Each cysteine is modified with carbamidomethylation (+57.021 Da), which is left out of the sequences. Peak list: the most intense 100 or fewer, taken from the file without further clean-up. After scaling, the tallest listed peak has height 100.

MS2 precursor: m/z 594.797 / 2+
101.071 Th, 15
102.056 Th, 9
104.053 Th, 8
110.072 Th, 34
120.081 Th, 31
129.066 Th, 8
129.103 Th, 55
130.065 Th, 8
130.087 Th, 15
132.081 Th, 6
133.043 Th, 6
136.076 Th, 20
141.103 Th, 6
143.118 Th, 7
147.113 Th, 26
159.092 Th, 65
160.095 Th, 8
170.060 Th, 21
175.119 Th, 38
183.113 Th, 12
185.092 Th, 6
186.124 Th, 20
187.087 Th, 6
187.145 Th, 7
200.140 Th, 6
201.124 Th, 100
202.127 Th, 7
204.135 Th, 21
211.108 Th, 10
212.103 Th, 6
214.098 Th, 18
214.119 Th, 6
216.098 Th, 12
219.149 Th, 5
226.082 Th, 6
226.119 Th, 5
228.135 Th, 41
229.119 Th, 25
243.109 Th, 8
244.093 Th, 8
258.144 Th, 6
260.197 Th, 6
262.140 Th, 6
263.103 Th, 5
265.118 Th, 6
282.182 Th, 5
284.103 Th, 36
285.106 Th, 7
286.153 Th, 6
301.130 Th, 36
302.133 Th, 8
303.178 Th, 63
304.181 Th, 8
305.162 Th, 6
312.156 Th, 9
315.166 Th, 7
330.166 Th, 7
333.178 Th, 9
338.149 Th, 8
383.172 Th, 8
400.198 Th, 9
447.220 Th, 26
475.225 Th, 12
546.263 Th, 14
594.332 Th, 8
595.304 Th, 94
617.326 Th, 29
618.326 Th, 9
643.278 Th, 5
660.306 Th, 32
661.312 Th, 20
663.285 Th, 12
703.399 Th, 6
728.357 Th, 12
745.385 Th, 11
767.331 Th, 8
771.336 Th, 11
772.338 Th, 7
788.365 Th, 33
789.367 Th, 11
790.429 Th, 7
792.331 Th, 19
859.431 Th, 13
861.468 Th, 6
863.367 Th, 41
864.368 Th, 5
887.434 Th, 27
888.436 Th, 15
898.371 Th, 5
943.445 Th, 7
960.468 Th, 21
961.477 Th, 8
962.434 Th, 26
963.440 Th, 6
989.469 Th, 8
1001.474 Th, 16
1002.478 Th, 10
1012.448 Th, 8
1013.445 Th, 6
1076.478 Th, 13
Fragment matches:
m/z 147.113: y1 +K
m/z 204.135: y2 +G
m/z 333.178: y3 +E
m/z 447.220: y4 +N
m/z 617.326: y6 +GI
m/z 745.385: y7 +Q
m/z 859.431: y8 +N
m/z 960.468: y9 +T
m/z 229.119: b2 +DI
m/z 330.166: b3 +T
m/z 129.103: y1-H2O
m/z 130.087: y1-NH3
m/z 186.124: y2-H2O
m/z 315.166: y3-H2O
m/z 728.357: y7-NH3
m/z 943.445: y9-NH3
m/z 211.108: b2-H2O
m/z 312.156: b3-H2O
m/z 201.124: a2
m/z 101.071: immonium Q
m/z 102.056: immonium E
m/z 202.127: a2 M+1
m/z 618.326: y6 M+1
m/z 961.477: y9 M+1
Best hit: DITNQGINEGK (almost certain)
Elemental formula: C48H81N15O20 | Explained intensity: 29% | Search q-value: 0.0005 | Precursor neutral mass: 1187.579 Da | Order taken from the database: D1-I2, G6-I7

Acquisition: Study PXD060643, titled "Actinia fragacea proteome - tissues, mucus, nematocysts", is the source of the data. Organism(s): Actinia fragacea. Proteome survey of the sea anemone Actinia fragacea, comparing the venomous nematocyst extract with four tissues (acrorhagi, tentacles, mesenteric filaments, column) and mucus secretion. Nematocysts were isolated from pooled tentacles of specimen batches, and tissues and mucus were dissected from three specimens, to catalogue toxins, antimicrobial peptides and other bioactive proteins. Experimental condition: extract: SDT buffer protein extract, trypsin digest. Digestion: trypsin. Acquired on Q Exactive HF with HCD.